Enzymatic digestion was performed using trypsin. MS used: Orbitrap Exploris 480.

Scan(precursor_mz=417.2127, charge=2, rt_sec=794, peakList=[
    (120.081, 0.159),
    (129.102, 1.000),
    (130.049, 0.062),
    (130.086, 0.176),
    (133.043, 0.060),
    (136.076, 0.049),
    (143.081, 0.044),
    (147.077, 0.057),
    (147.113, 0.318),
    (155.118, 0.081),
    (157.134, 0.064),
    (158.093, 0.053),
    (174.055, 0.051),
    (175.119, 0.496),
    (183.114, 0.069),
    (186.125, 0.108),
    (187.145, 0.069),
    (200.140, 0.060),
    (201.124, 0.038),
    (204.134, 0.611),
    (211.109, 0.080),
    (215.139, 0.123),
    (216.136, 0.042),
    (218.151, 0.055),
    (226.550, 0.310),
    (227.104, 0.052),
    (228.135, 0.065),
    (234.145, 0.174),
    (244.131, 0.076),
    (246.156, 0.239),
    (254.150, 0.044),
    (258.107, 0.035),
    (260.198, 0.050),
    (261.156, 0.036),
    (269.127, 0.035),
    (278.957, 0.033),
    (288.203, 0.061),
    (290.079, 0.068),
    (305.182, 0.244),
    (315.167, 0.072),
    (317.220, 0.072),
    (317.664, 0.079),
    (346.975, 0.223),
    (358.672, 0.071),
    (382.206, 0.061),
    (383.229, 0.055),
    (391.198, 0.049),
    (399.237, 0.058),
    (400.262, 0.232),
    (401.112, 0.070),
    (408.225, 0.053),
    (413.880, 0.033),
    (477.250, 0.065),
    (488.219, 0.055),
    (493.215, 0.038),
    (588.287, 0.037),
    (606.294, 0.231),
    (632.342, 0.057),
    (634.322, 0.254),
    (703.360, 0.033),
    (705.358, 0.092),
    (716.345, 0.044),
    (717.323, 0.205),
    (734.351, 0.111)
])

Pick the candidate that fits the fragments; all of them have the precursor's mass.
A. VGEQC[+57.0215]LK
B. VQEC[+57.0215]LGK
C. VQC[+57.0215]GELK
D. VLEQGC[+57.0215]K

B
How many b and y ions does each candidate match? 3 for A, 7 for B, 5 for C and 2 for D.

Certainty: near certain, 99%
Matched peaks: 129.102 y1-H2O, 130.086 y1-NH3, 133.043 Imm-C(cam), 147.113 y1, 186.125 y2-H2O, 200.140 a2, 204.134 y2, 211.109 b2-NH3, 228.135 b2, 317.220 y3, 358.672 y6-H2O++, 477.250 y4, 588.287 y5-H2O, 606.294 y5, 716.345 y6-H2O, 717.323 y6-NH3, 734.351 y6